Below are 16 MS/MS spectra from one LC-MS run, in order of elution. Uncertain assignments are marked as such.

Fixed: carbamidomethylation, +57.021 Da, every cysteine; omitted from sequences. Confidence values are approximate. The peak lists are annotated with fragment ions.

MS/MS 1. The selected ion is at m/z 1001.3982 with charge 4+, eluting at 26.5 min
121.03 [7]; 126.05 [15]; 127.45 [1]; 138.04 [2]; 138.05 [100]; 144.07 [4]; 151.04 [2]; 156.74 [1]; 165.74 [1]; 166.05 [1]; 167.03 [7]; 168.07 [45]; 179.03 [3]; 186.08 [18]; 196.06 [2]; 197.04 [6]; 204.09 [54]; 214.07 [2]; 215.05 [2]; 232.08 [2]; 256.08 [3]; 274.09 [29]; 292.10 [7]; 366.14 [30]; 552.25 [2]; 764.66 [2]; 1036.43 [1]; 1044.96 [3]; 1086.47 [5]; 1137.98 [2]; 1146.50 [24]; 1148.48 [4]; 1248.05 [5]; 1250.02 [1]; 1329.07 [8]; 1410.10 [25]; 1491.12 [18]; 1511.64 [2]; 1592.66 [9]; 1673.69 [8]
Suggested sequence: unidentified

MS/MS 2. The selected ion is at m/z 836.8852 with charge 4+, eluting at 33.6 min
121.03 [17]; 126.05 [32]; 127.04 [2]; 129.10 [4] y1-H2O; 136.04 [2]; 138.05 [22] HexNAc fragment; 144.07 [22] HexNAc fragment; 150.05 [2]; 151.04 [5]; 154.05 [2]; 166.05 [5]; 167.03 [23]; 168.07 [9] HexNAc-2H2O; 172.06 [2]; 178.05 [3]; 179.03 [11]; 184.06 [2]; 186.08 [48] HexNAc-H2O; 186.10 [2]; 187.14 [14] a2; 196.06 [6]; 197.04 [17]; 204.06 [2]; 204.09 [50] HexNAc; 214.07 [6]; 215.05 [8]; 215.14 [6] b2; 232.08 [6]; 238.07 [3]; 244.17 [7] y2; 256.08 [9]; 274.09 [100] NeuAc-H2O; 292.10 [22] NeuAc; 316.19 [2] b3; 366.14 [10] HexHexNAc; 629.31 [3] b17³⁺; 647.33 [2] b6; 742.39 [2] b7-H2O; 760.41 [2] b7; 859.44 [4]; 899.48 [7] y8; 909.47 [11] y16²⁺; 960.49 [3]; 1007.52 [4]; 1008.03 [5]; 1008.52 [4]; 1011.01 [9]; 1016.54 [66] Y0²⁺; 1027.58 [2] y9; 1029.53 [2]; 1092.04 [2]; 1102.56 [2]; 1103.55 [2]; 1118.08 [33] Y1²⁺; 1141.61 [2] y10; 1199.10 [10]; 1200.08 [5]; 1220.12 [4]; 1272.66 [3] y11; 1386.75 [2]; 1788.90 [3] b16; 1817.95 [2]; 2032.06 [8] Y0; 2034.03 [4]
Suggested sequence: TITTTEIMNKPEETAKPK with O-linked sugar of composition HexNAc2Hex2NeuAc2 (+1312.455 Da); the site is not settled
Match probability: 0.90
Other possibilities: none in contention

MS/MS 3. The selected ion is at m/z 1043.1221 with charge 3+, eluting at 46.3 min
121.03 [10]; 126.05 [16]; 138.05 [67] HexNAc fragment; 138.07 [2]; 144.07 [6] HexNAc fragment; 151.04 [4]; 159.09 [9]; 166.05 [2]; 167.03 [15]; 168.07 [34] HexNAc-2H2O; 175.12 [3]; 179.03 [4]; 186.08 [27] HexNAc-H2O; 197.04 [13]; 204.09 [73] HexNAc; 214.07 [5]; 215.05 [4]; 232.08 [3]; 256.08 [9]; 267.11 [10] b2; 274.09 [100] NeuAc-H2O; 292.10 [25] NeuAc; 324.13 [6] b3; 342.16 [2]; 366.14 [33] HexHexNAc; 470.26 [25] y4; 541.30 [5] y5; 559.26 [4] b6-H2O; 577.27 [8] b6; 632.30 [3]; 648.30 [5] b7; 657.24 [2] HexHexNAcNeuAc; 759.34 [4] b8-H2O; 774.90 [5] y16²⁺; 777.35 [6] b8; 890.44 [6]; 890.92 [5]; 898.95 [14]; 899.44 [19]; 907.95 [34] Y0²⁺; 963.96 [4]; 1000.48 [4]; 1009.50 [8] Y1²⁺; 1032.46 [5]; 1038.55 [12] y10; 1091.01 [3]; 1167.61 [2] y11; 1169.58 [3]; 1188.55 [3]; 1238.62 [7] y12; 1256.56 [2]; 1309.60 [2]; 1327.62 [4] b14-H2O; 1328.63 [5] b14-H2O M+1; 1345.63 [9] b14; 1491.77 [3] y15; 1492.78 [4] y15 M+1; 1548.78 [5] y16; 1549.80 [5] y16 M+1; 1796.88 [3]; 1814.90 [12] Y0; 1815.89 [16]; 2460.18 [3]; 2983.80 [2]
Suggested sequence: EHGPGVAEPEVAT[Glycan:O-HexNAc2Hex2NeuAc2]APPEK
Match probability: 0.90
Other possibilities: none in contention
Elemental formula: C129H203N25O64
Intensity explained: 73%
Species: Homo sapiens
Order not shown by the fragments: E1-H2, P4-V6, P9-T13, P15-K18

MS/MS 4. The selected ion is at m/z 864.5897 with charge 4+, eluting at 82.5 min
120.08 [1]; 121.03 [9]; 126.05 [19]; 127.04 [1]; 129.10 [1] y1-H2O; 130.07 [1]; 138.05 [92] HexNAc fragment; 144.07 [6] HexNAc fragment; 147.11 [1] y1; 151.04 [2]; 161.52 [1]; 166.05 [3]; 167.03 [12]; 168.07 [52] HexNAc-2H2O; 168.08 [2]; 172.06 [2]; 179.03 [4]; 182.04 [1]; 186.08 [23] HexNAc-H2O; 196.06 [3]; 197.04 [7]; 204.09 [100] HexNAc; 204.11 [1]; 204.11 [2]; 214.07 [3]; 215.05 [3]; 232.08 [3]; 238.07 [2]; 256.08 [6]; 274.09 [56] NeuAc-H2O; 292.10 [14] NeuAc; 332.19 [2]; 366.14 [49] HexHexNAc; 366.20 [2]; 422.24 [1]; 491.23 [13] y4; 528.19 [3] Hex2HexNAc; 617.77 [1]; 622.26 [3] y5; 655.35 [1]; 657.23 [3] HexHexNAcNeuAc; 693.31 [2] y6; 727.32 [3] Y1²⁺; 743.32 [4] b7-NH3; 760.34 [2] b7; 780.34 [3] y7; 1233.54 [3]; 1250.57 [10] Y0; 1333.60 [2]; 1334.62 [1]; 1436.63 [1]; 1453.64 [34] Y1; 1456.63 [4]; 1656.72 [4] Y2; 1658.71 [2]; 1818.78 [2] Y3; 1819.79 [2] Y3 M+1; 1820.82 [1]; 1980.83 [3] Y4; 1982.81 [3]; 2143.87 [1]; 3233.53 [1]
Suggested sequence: LGN[Glycan:HexNAc4Hex5NeuAc2]WSAMPSCK
Match probability: 0.90
Other possibilities: none in contention
Elemental formula: C137H219N21O77S2
Intensity explained: 81%
Species: Homo sapiens
Order not shown by the fragments: L1-W4, P8-C10

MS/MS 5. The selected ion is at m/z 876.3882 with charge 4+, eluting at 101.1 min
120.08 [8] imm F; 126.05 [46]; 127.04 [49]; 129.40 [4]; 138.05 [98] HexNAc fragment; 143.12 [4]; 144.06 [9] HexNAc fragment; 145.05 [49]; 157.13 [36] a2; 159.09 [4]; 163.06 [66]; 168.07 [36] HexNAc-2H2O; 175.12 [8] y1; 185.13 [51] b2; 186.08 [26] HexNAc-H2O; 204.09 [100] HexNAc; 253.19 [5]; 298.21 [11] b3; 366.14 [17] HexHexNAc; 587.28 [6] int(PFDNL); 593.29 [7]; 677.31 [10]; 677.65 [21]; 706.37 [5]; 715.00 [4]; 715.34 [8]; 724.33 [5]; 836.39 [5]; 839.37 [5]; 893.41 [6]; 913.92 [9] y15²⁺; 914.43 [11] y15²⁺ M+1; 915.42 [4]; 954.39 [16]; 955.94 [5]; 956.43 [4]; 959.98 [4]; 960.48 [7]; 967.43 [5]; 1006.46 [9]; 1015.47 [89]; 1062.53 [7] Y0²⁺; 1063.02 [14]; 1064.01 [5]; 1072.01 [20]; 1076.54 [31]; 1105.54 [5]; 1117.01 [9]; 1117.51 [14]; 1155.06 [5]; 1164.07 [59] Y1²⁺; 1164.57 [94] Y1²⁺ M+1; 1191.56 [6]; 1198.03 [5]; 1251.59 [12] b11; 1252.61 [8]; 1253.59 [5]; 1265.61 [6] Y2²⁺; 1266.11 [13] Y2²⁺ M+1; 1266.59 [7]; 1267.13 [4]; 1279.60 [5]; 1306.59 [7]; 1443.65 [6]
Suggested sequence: ALLPFDNLHDDPCLLTN[Glycan:HexNAc2Hex6]R
Match probability: 0.90
Other possibilities: none in contention
Elemental formula: C145H232N28O69S
Intensity explained: 50%
Order not shown by the fragments: A1-L2, P4-D11, P12-N17

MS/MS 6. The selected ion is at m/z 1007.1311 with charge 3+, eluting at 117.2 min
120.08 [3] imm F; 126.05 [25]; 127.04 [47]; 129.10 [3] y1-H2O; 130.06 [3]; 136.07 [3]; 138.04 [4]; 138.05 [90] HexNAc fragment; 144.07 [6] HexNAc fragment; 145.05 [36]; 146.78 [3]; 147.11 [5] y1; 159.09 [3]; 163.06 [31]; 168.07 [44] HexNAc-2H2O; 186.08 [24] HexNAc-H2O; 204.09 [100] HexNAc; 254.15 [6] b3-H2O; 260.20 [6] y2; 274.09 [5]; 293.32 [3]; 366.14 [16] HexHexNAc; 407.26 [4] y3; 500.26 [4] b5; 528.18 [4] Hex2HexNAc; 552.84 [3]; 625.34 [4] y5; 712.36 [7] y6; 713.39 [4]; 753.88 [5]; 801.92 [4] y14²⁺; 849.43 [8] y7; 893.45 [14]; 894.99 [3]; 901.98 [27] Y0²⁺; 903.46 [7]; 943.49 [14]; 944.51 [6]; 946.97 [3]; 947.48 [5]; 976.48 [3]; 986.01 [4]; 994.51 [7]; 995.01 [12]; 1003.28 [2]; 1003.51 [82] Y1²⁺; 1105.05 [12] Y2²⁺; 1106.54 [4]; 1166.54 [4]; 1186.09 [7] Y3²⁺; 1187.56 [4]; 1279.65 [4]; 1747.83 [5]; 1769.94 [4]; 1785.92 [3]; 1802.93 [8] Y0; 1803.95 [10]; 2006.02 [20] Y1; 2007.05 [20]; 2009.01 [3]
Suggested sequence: LSALDNLLN[Glycan:HexNAc2Hex5]HSSMFLK
Match probability: 0.90
Other possibilities: none in contention
Elemental formula: C126H207N23O59S
Intensity explained: 61%
Species: Homo sapiens
Order not shown by the fragments: L1-S2, A3-D5, N6-N9, S12-M13

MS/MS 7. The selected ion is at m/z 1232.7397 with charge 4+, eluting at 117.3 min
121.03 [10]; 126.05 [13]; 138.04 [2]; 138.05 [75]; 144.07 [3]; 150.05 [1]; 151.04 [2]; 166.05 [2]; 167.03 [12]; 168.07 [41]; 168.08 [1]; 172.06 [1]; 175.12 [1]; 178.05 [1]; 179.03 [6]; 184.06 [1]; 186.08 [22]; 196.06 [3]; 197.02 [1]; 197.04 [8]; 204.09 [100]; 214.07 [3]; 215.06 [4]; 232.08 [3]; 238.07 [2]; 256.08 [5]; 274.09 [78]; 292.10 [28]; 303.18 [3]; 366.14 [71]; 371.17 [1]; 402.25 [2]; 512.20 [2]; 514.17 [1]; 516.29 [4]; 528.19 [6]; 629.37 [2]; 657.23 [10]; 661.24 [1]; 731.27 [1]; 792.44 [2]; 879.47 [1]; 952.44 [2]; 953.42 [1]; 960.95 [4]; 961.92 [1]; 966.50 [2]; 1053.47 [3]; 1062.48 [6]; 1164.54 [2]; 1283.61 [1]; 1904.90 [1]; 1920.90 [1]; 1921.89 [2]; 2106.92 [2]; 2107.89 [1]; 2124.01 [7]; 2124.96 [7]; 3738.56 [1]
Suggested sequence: none found

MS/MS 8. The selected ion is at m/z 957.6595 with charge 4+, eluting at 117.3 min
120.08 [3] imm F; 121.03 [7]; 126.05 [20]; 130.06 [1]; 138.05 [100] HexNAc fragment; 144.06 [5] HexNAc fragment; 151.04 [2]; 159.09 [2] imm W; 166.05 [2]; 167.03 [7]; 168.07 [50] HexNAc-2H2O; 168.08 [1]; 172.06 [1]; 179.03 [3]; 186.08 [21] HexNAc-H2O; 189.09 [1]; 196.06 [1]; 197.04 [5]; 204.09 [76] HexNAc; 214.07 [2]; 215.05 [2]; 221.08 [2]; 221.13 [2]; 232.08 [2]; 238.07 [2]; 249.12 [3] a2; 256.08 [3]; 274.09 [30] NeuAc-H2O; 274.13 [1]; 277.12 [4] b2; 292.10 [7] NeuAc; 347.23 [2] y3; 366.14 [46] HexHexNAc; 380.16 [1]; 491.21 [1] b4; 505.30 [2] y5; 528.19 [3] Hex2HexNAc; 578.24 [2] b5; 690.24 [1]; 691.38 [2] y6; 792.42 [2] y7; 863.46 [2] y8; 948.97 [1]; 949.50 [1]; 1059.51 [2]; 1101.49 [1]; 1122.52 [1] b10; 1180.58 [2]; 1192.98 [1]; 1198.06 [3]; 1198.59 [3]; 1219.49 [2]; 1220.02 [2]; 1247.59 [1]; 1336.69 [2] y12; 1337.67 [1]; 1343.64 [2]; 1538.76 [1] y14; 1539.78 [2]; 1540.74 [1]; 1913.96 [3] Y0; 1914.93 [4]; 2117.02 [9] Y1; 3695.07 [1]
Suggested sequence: FEVDSPVYN[Glycan:HexNAc4Hex5NeuAc1]ATWSASLK
Match probability: 0.90
Other possibilities: none in contention
Elemental formula: C161H247N25O81
Intensity explained: 79%
Species: Homo sapiens
Order not shown by the fragments: F1-E2, P6-N9, S13-A14, S15-K17

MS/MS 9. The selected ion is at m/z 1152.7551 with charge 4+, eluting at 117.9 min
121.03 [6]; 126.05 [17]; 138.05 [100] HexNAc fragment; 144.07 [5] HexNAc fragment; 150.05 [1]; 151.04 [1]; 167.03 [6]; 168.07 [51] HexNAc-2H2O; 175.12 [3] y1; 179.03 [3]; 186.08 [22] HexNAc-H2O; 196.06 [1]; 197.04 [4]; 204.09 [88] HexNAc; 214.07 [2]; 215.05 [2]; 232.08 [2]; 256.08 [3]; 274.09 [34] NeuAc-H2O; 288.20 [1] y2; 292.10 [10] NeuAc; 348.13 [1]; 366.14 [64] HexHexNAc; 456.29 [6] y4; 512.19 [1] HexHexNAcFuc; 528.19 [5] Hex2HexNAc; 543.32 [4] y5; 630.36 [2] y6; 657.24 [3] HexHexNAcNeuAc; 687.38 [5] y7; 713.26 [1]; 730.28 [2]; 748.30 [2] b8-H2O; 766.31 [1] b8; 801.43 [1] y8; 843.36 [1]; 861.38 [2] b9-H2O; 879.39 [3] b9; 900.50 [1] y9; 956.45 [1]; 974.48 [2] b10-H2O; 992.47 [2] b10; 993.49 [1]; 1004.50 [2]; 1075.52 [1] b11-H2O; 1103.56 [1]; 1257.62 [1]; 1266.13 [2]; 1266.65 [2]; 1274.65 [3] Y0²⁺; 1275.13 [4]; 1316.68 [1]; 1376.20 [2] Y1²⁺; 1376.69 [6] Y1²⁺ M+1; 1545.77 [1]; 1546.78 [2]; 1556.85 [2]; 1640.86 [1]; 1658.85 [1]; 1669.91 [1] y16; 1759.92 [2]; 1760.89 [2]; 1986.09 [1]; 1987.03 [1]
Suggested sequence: GCSSSTSVLLTLDNNVVN[Glycan:HexNAc4Hex5Fuc1NeuAc1]GSSPAIR
Match probability: 0.90
Other possibilities: none in contention
Elemental formula: C183H307N37O97S
Intensity explained: 84%
Species: Homo sapiens
Order not shown by the fragments: G1-V8, T11-V16, P22-A23

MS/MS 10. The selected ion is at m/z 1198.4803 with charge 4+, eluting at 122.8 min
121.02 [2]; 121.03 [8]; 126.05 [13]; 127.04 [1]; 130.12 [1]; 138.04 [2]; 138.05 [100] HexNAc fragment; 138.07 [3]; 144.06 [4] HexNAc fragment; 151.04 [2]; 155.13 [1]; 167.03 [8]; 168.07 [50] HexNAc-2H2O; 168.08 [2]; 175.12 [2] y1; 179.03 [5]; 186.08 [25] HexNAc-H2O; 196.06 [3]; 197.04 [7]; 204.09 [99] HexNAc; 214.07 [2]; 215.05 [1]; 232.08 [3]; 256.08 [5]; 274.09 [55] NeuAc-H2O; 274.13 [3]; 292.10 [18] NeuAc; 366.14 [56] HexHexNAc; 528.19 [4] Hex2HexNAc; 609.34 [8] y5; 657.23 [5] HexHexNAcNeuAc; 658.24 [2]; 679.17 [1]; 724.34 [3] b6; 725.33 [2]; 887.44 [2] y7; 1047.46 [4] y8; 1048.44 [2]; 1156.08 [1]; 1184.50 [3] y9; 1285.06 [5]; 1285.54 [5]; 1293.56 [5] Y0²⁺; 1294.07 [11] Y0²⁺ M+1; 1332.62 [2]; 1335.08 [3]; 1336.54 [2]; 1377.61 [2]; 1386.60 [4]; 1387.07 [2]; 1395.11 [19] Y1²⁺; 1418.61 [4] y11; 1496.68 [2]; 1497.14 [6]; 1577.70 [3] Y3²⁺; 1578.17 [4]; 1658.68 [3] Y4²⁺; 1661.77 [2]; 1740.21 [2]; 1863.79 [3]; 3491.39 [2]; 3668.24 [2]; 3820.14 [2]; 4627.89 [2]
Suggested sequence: SPYYN[Glycan:HexNAc4Hex5NeuAc2]VSDEISFHCYDGYTLR
Match probability: 0.90
Other possibilities: none in contention
Elemental formula: C200H296N34O99S
Intensity explained: 79%
Species: Homo sapiens
Order not shown by the fragments: S1-V6, S7-I10, S11-F12, Y15-D16, G17-L20

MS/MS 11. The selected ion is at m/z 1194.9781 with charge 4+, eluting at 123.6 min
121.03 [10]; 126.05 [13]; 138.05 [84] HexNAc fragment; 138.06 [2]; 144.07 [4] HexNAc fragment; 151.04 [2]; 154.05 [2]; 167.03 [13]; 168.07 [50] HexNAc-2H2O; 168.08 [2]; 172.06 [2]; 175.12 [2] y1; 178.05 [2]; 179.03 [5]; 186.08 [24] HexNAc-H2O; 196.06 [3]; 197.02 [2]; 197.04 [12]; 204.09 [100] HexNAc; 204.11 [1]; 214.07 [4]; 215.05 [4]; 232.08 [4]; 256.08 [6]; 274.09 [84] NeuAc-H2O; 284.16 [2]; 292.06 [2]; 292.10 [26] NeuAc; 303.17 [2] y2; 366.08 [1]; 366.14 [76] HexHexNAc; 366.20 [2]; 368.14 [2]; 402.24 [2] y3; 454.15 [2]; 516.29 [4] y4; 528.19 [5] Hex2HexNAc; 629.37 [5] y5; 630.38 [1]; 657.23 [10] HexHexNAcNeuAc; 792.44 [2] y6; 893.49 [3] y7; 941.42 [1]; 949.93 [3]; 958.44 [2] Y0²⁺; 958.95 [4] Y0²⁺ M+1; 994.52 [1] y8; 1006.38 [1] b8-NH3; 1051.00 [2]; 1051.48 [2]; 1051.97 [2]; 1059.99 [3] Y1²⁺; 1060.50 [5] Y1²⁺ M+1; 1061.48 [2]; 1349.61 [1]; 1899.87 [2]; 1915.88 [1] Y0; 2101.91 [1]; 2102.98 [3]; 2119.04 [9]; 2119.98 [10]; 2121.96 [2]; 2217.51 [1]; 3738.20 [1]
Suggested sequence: QDQCIYN[Glycan:HexNAc5Hex6NeuAc3]TTYLNVQR
Match probability: 0.90
Other possibilities: none in contention
Elemental formula: C190H302N32O107S
Intensity explained: 78%
Species: Homo sapiens
Order not shown by the fragments: Q1-N7

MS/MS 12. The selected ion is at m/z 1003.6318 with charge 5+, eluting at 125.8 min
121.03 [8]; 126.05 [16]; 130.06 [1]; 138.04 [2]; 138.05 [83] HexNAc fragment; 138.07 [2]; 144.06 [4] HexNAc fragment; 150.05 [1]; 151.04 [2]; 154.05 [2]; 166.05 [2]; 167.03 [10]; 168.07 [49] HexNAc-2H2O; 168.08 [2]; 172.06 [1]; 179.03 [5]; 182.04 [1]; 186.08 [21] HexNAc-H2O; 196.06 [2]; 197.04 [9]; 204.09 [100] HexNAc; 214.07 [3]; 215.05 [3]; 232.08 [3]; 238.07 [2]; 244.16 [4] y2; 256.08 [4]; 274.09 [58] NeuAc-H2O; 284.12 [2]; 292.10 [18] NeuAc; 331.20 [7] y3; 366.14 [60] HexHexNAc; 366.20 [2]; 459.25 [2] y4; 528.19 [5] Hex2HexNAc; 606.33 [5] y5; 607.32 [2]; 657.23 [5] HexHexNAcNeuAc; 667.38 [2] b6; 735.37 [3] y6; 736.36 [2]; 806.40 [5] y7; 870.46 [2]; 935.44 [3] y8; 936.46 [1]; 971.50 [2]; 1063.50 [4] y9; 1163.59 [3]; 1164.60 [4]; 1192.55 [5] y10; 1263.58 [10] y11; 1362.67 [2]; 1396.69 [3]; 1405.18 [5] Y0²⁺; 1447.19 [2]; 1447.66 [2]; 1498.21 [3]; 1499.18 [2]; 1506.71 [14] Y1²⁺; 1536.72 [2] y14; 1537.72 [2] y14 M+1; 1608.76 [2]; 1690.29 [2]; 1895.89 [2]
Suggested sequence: LPTQN[Glycan:HexNAc4Hex5NeuAc2]ITFQTESSVAEQEAEFQSPK
Match probability: 0.90
Other possibilities: none in contention
Elemental formula: C206H325N37O106
Intensity explained: 80%
Species: Homo sapiens
Order not shown by the fragments: L1-I6, T7-E11, S12-V14, P24-K25

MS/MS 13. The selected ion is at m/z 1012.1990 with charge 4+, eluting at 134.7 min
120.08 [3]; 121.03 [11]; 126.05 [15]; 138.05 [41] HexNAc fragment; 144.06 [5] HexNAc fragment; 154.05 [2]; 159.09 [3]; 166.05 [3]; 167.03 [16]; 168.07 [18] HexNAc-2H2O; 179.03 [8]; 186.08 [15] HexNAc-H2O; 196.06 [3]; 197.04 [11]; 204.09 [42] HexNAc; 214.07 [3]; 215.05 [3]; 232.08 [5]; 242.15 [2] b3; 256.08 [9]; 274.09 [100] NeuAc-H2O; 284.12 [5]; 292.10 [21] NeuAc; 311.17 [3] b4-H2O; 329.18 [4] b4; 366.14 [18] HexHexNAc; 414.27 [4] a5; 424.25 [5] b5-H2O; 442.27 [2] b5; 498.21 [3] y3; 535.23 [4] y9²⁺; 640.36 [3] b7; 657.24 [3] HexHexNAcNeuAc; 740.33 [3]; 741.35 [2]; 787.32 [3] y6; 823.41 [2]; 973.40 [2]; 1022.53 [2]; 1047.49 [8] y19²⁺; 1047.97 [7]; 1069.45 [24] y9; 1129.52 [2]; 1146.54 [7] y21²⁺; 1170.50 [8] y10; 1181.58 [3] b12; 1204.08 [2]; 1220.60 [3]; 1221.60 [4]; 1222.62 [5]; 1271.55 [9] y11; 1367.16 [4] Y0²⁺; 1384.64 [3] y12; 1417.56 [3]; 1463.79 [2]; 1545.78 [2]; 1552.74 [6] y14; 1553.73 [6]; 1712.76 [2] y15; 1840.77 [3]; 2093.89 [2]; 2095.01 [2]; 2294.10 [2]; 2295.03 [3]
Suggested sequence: GIASLPTPGVQCPALTTPGQGTMYCR with O-linked sugar of composition HexNAc2Hex2NeuAc2 (+1312.455 Da); the site is not settled
Match probability: 0.90
Other possibilities: none in contention

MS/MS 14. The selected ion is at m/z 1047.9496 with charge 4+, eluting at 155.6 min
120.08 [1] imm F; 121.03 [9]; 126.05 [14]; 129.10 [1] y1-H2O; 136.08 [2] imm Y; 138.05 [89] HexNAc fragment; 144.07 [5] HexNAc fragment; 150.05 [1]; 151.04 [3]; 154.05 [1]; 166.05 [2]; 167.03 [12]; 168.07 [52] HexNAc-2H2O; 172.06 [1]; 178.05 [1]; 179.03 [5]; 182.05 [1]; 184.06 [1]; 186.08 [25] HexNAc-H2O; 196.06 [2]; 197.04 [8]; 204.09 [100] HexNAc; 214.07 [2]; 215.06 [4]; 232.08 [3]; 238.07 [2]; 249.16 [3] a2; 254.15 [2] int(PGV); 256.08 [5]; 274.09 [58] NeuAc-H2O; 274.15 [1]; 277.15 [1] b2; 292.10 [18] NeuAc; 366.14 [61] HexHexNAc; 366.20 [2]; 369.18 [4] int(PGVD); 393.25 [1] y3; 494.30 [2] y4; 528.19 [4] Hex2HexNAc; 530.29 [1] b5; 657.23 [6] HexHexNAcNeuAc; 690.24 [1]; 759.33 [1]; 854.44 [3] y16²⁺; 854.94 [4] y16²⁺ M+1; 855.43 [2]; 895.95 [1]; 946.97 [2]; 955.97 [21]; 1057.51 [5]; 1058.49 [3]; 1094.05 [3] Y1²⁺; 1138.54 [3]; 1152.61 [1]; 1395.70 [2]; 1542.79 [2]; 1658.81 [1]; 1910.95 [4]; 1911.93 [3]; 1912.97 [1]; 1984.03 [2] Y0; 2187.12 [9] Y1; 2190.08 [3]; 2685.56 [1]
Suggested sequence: IYPGVDFGGEELN[Glycan:HexNAc4Hex5NeuAc2]VTFVK
Match probability: 0.90
Other possibilities: none in contention
Elemental formula: C177H274N26O89
Intensity explained: 77%
Species: Homo sapiens
Order not shown by the fragments: I1-Y2, P3-V5, D6-V14, F16-K18

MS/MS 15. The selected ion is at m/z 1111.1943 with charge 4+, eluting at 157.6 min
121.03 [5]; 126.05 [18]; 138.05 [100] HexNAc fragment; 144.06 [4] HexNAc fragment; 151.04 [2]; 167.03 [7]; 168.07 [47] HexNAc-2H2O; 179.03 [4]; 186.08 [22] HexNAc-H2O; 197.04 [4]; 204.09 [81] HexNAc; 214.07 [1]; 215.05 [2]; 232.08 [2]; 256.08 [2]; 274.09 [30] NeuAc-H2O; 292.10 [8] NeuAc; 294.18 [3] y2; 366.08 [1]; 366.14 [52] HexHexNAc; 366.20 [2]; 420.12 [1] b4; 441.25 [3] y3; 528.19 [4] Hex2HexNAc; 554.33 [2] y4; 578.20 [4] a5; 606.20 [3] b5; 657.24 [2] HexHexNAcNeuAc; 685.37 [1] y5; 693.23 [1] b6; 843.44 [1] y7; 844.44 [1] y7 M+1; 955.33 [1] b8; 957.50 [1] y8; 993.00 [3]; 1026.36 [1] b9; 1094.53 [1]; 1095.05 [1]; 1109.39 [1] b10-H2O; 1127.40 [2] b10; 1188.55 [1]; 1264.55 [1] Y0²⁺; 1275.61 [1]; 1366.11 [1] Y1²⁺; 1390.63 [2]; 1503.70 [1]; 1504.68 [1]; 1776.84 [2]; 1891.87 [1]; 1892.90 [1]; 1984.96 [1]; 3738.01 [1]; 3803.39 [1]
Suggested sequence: CSDGWSFDATTLDDN[Glycan:HexNAc4Hex5NeuAc1]GTMLFFK
Match probability: 0.90
Other possibilities: none in contention
Elemental formula: C184H277N31O91S2
Intensity explained: 85%
Species: Homo sapiens
Order not shown by the fragments: C1-G4, F7-D8, T11-D14, G16-T17, F21-K22

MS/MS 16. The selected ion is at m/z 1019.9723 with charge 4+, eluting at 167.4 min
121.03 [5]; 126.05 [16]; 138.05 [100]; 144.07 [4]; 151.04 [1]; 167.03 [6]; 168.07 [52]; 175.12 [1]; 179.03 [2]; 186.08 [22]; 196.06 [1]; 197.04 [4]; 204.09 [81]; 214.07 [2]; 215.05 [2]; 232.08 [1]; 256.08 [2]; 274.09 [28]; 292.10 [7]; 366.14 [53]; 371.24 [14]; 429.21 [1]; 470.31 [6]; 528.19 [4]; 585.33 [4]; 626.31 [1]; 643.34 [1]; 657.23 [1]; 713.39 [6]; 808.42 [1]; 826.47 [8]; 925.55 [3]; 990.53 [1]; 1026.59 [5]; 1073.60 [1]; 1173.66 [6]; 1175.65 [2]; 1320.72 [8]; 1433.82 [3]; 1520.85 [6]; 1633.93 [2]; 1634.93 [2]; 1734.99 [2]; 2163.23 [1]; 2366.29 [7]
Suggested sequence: unidentified

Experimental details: Organism of origin: Homo sapiens. Digestion protease: trypsin. Measured on LTQ Orbitrap Elite (HCD).